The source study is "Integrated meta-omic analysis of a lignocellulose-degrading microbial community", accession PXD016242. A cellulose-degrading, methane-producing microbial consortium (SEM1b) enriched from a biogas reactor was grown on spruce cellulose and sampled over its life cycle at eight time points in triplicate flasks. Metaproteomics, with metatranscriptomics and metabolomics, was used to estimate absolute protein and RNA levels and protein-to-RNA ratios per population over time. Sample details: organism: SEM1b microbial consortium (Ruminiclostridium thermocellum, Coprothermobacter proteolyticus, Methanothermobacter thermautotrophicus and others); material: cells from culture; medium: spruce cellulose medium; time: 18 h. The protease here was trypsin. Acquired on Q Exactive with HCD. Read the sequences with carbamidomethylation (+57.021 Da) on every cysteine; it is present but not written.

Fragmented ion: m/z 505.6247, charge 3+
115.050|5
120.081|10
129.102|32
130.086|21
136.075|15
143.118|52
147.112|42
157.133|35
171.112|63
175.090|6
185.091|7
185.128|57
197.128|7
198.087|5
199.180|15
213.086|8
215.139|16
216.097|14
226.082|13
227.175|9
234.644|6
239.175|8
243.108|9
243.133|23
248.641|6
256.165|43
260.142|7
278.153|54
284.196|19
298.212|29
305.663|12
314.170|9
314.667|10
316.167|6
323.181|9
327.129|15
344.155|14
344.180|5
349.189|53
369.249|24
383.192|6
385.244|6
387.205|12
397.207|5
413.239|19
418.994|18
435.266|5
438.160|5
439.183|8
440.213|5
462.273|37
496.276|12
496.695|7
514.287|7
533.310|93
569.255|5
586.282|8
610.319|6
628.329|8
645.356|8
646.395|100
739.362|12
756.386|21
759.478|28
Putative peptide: VALETNQLIALAMK
Match probability: 99%
Modifications: none
Calculated monoisotopic mass: 1513.8538 Da
Explained intensity: 82%
Order taken from the database: V1-A2
Fragment assignments: y1-H2O 129.10, y1-NH3 130.09, a2 143.12, y1 147.11, int. AL-CO 157.13, b2 171.11, int. AL 185.13, int. TN-H2O 198.09, int. LI-CO 199.18, int. LE-CO 215.14, int. TN 216.10, int. LI 227.18, int. NQ 243.11, int. LE 243.13, int. ALA 256.17, y2-H2O 260.14, y2 278.15, b3 284.20, int. LIA 298.21, int. ALE 314.17, int. LAM 316.17, int. TNQ 344.16, int. LET 344.18, y3 349.19, int. IALA 369.25, a4 385.24, int. ALAM 387.21, b4 413.24, y4 462.27, b5-H2O 496.28, b5 514.29, y5 533.31, b6-H2O 610.32, b6 628.33, y6 646.40, b7-NH3 739.36, b7 756.39, y7 759.48